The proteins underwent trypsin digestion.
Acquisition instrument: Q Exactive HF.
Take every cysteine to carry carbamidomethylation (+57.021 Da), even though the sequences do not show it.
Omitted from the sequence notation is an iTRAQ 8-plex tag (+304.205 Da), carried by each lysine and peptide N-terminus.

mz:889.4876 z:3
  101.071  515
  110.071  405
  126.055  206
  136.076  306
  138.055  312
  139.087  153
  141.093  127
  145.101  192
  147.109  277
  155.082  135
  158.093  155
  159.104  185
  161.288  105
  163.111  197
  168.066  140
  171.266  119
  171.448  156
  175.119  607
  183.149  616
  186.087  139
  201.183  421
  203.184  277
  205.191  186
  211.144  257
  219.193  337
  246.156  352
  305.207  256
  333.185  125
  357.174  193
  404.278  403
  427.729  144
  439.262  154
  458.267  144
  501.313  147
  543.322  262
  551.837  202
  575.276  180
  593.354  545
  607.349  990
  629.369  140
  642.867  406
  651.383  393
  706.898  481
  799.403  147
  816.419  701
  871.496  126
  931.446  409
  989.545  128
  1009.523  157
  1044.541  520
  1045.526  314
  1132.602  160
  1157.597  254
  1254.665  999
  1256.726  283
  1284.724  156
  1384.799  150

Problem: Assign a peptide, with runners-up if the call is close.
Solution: VGRPSNIGQAQPIIDQLAEEAR, 0.99

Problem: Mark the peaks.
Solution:
  1254.665 y11
  607.349 b9^2+
  816.419 y7
  183.149 internal PI-28
  175.119 y1
  101.071 Q immonium
  706.898 b11^2+
  931.446 y8
  642.867 b10^2+
  404.278 b1
  246.156 y2
  1256.726 a10
  543.322 b8^2+
  211.144 internal PI
  357.174 internal IDQ
  575.276 y5
  1284.724 b10
  158.093 y1-17
  458.267 b6^2+
  186.087 internal GQ

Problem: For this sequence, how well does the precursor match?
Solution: Against the calculated m/z of 889.4891, the error is -1.7 ppm.

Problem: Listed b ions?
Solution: b1, b6, b8, b9, b10 and b11.